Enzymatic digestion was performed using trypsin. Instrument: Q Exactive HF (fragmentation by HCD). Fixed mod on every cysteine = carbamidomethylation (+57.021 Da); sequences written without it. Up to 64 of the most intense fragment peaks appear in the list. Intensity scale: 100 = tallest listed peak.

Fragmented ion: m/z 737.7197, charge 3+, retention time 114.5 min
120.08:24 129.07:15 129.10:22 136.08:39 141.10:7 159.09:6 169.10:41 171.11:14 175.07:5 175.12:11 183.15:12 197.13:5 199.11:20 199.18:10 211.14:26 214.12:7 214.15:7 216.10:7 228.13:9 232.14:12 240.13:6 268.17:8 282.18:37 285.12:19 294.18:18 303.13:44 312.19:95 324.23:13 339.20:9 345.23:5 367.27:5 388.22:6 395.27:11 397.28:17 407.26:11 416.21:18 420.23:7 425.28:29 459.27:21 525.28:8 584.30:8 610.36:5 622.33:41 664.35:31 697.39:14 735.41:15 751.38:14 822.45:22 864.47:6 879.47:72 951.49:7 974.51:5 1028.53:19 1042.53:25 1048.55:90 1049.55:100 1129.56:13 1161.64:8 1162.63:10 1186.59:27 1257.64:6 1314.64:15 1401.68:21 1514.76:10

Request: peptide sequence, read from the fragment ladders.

Converting the precursor at m/z 737.7197 (3+) to neutral mass gives 2210.137 Da.

y series, C-terminal residue first, counted from water plus a proton (19.018):
y1 175.12: +156.10 = R
y2 232.14: +57.02 = G
y3 345.23: +113.09 = L/I
y4 459.27: +114.04 = N
y5 622.33: +163.06 = Y
y6 735.41: +113.08 = L/I
y7 822.45: +87.04 = S
y8 879.47: +57.02 = G
y9 1042.53: +163.06 = Y
y10 1129.56: +87.03 = S
y11 1186.59: +57.03 = G
y? 1314.64: +128.05 = possibly Q, or A + G
y? 1401.68: +87.04 = S
y? 1514.76: +113.08 = L/I
Spacing between the final y ion and MH+: 696.38 = a gap (residues unknown)

b series, reading in from the N-terminus, initial value a proton (1.007):
b2 175.07: +174.06 = possibly S + S
b3 303.13: +128.06 = Q
b4 416.21: +113.08 = L/I
b6 584.30: +168.09 = possibly A + P
b7 697.39: +113.09 = L/I

Sequence with mass gaps: [gap 174.06]QL[gap 168.09]LLS[gap 128.05]GSYGSLYNLGR. Read L as L or I.

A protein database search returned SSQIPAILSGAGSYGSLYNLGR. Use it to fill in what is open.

SS weighs 174.064, for the gap of 174.06.
PA weighs 168.090, for the gap of 168.09.
GA weighs 128.059, for the gap of 128.05.
Peptide mass: 2210.133 Da (calculated).

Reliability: near certain, 99%
Ions assigned:
879.47,y8
303.13,b3
622.33,y5
136.08,immonium Y
282.18,int IPA
1186.59,y11
1042.53,y9
822.45,y7
1401.68,y14
459.27,y4
285.12,b3-18
416.21,b4
1314.64,y13
735.41,y6
697.39,b7
1129.56,y10
232.14,y2
395.27,int IPAI
175.12,y1
1514.76,y15
339.20,int QIP
584.30,b6
216.10,int SGA
388.22,a4
175.07,b2
345.23,y3